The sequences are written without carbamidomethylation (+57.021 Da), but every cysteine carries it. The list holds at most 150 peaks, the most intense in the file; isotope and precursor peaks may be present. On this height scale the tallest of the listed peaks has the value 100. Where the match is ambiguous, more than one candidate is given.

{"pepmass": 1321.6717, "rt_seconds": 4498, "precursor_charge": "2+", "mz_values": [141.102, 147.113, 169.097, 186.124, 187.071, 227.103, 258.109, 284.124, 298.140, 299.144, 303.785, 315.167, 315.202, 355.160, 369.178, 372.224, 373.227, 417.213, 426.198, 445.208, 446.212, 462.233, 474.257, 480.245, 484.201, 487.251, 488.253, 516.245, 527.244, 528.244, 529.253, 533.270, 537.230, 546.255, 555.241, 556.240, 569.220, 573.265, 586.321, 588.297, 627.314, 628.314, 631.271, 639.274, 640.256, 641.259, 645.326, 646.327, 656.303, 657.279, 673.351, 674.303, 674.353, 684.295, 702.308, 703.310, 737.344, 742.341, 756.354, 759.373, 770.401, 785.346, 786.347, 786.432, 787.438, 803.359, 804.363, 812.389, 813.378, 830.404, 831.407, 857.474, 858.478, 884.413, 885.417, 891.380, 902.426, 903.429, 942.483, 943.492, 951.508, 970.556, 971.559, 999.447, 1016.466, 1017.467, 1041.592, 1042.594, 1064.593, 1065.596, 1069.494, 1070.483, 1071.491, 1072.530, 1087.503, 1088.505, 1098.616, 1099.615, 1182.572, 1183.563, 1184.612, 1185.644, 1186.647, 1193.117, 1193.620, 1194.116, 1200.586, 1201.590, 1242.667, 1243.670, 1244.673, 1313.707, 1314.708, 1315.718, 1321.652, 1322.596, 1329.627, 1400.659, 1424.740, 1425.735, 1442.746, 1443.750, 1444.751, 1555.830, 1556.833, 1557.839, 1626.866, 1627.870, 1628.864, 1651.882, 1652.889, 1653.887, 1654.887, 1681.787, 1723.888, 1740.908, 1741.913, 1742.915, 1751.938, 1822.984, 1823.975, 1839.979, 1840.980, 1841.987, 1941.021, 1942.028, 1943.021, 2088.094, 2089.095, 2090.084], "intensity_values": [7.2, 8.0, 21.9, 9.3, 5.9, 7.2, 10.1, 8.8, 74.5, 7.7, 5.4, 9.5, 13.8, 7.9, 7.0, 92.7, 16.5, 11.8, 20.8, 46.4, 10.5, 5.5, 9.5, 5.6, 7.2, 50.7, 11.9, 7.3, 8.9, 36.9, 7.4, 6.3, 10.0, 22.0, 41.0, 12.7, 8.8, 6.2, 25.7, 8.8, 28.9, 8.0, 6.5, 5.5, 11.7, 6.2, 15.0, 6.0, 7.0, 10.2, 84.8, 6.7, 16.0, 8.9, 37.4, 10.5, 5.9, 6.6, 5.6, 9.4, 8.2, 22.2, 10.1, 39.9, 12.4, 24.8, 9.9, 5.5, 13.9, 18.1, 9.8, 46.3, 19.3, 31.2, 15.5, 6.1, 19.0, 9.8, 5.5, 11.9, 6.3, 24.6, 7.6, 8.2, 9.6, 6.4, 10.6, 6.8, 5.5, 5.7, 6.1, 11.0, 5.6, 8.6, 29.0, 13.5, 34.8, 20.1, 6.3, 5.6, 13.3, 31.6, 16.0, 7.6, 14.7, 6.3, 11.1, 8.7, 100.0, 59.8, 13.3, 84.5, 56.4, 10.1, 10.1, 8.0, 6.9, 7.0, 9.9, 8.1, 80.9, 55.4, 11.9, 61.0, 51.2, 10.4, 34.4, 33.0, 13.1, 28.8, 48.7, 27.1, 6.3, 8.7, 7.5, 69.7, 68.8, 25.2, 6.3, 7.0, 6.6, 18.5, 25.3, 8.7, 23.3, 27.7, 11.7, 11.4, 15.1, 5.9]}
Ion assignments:
141.102,int. PA-CO
147.113,y1
169.097,int. PA
187.071,int. GE
227.103,int. EP
258.109,b3
284.124,int. GEP
298.140,int. EPA
299.144,int. EPA isotope
315.167,int. TVN
315.202,y3
355.160,b4
369.178,int. VDGP
372.224,y4
373.227,y4 isotope
426.198,b5
445.208,int. PAEF
446.212,int. PAEF isotope
462.233,int. FTVN
487.251,y5
488.253,y5 isotope
527.244,a6
537.230,b6-H2O
546.255,int. PAEFT
555.241,b6
556.240,b6 isotope
586.321,y6
645.326,int. PAEFTV
646.327,int. PAEFTV isotope
673.351,y7
674.353,y7 isotope
684.295,b7-H2O
702.308,b7
703.310,b7 isotope
785.346,b8-H2O
786.347,b8-H2O isotope
786.432,y8
787.438,y8 isotope
803.359,b8
804.363,b8 isotope
857.474,y9
858.478,y9 isotope
884.413,b9-H2O
885.417,b9-H2O isotope
902.426,b9
903.429,b9 isotope
970.556,y10
971.559,y10 isotope
999.447,b10-NH3
1016.466,b10
1017.467,b10 isotope
1041.592,y11
1042.594,y11 isotope
1069.494,b11-H2O
1070.483,b11-NH3
1071.491,b11-NH3 isotope
1087.503,b11
1088.505,b11 isotope
1098.616,y12
1099.615,y12 isotope
1182.572,b12-H2O
1184.612,y25-NH3++
1185.644,y13
1186.647,y13 isotope
1193.117,y25++
1193.620,y25++ isotope
1194.116,y25++ 2nd isotope
1200.586,b12
1201.590,b12 isotope
1242.667,y14
1243.670,y14 isotope
1244.673,y14 2nd isotope
1313.707,y15
1314.708,y15 isotope
1315.718,y15 2nd isotope
1329.627,b13
1400.659,b14
1424.740,y16-H2O
1425.735,y16-H2O isotope
1442.746,y16
1443.750,y16 isotope
1444.751,y16 2nd isotope
1555.830,y17
1556.833,y17 isotope
1557.839,y17 2nd isotope
1626.866,y18
1627.870,y18 isotope
1628.864,y18 2nd isotope
1723.888,y19-NH3
1740.908,y19
1741.913,y19 isotope
1742.915,y19 2nd isotope
1839.979,y20
1840.980,y20 isotope
1841.987,y20 2nd isotope
1941.021,y21
1942.028,y21 isotope
1943.021,y21 2nd isotope
2088.094,y22
2089.095,y22 isotope
2090.084,y22 2nd isotope
Top candidate: AGEPAEFTVNALEAGSGALALSVDGPAK
Reliability: 99%
Monoisotopic mass: 2641.3235 Da; Mass error: +2.0 ppm; Matched intensity: 82%; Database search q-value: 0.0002; From protein: Filamin-A-like (LOC116305872, A0A6P8IWE9); Residues: 2747-2774; Observed mass: 2641.329 Da; Order taken from the database: A1-E3, P26-A27

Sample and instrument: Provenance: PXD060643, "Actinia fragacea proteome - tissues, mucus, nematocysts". organism=Actinia fragacea. Recorded for this sample: extract: SDT buffer protein extract, trypsin digest. The proteins underwent trypsin digestion. Spectra were acquired by HCD fragmentation; the instrument was Q Exactive HF.